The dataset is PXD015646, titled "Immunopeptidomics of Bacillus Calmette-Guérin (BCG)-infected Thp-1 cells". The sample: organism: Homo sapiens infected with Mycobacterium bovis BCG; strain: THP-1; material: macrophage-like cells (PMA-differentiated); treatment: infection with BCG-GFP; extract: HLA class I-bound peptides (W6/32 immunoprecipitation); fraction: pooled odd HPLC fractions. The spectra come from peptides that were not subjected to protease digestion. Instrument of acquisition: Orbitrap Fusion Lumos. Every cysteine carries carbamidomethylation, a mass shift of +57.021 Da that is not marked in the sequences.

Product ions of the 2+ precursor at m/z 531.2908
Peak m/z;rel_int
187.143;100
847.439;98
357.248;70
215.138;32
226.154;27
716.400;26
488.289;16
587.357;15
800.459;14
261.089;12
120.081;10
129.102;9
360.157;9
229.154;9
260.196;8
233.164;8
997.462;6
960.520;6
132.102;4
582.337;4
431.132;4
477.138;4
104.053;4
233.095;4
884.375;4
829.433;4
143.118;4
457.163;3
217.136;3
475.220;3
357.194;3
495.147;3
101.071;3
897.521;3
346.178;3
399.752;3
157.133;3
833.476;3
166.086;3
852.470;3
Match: TLMEVMPKI
Match probability: 99%
Mods: none; Formula: C47H84N10O13S2; Theoretical neutral mass: 1060.5661 Da; Matched intensity: 81%; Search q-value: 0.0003; Protein match: Cytoplasmic FMR1-interacting protein 1 (CYFIP1, Q7L576); Location: 951-959
Peak assignments:
- imm(M), 104.053
- y1, 132.102
- a2, 187.143
- b2, 215.138
- int. PK, 226.154
- int. ME-CO, 233.095
- y2, 260.196
- int. ME, 261.089
- b3, 346.178
- int. MPK, 357.194
- y3, 357.248
- int. MEV, 360.157
- b4, 475.220
- y4, 488.289
- y5, 587.357
- y6, 716.400
- y7-H2O, 829.433
- y7, 847.439
- y8, 960.520